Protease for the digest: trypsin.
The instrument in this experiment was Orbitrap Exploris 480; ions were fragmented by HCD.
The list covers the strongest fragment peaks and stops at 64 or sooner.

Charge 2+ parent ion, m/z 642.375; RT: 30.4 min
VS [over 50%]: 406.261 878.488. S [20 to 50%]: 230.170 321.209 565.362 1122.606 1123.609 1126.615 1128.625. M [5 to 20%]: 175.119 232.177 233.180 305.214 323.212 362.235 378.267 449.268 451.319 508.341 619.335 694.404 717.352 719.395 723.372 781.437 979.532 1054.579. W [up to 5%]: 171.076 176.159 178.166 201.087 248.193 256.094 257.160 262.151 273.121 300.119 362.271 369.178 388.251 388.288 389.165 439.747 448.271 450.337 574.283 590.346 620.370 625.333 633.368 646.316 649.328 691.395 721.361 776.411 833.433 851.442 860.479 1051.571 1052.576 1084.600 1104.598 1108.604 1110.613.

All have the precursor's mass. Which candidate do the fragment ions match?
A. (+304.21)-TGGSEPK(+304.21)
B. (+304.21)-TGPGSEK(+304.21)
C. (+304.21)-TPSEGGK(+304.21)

C fits best. The b and y ion matches total 5 for A, 5 for B and 12 for C.

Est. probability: 99%
Interpreted peaks: 305.214 [tag ion]; 378.267 [a1]; 406.261 [b1]; 439.747 [y6++]; 451.319 [y1]; 508.341 [y2]; 565.362 [y3]; 590.346 [b3]; 633.368 [p-H2O++]; 691.395 [a4]; 694.404 [y4]; 719.395 [b4]; 776.411 [b5]; 781.437 [y5]; 833.433 [b6]; 860.479 [y6-H2O]; 878.488 [y6]